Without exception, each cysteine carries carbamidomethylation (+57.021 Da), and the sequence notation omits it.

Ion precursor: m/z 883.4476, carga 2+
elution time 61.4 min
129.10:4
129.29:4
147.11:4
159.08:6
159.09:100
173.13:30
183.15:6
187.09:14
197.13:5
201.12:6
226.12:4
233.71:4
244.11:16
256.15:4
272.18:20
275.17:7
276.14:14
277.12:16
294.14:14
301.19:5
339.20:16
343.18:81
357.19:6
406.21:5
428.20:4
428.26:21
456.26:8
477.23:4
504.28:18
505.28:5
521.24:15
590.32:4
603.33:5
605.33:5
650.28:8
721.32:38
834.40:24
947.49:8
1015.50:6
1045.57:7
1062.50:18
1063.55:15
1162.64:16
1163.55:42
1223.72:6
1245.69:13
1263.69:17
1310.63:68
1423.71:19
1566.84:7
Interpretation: VGWIFTDLIAEDMQK [confident]
PTMs: none
Molecular formula: C81H124N18O24S
Calculated monoisotopic mass: 1764.8757 Da
Precursor mass error: +2.8 ppm
Explained intensity: 64%
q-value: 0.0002
Observed mass: 1764.881 Da
Residues whose order the peaks leave open: V1-W3
What each peak is: y1 +K at 147.11; y2 +Q at 275.17; y3 +M at 406.21; y4 +D at 521.24; y5 +E at 650.28; y6 +A at 721.32; y7 +I at 834.40; y8 +L at 947.49; y9 +D at 1062.50; y10 +T at 1163.55; y11 +F at 1310.63; y12 +I at 1423.71; b3 +VGW at 343.18; b4 +I at 456.26; b5 +F at 603.33; b9 at 1045.57; a2 at 129.10; a4 at 428.26; internal GW at 244.11; internal GWI at 357.19; internal IFTD at 477.23; Imm-W at 159.09

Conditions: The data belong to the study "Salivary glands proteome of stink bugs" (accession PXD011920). Recorded for this sample: material: salivary glands (mature females); extract: soluble protein, trypsin digest. The sample was digested using trypsin. Instrument | Q Exactive Plus.